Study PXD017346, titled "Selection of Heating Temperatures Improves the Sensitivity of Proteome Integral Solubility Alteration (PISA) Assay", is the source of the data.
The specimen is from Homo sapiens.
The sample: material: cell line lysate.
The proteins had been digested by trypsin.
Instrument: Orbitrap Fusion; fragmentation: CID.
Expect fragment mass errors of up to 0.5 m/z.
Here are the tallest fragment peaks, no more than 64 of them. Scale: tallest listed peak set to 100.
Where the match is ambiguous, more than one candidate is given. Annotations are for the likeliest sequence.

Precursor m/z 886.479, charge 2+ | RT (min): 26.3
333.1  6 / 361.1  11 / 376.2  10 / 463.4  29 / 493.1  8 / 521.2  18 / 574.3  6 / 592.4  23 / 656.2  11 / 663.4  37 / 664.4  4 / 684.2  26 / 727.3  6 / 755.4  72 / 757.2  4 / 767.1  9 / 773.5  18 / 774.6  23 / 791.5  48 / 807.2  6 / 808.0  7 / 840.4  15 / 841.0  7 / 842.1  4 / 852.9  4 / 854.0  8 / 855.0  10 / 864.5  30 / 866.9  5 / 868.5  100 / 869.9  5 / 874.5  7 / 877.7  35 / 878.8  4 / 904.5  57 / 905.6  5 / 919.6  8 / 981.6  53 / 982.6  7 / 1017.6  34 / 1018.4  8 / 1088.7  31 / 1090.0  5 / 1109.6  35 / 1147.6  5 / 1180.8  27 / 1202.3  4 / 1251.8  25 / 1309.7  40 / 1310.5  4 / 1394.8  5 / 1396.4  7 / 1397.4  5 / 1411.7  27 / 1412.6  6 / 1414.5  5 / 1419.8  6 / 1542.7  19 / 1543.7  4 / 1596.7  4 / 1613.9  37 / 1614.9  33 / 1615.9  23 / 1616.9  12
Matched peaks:
a1: 333.1
b1: 361.1
y1: 376.2
y2: 463.4
b2: 521.2
y3-H2O: 574.3
y3: 592.4
y4: 663.4
y4 M+1: 664.4
b3: 684.2
a4: 727.3
b4: 755.4
y5-H2O: 773.5
y5-NH3: 774.6
y5: 791.5
b5: 868.5
precursor-H2O(2+): 877.7
y6: 904.5
y6 M+1: 905.6
b6: 981.6
b6 M+1: 982.6
y7: 1017.6
y8: 1088.7
b7: 1109.6
b8: 1180.8
y9: 1251.8
b9: 1309.7
y10-NH3: 1394.8
y10: 1411.7
y10 M+1: 1412.6
Ranked matches:
1) (+229.16)-MC(+57.02)YAIIQAESK(+229.16) - confident
Elemental formula: C72[13C]8H132N16[15N]2O22S2; Monoisotopic mass: 1770.9414 Da; Matched intensity: 71%; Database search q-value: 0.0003; Protein match: MIF4G domain-containing protein (MIF4GD, A9UHW6); Location: 58-68; Species: Homo sapiens; Precursor neutral mass: 1770.943 Da; Order not shown by the fragments: none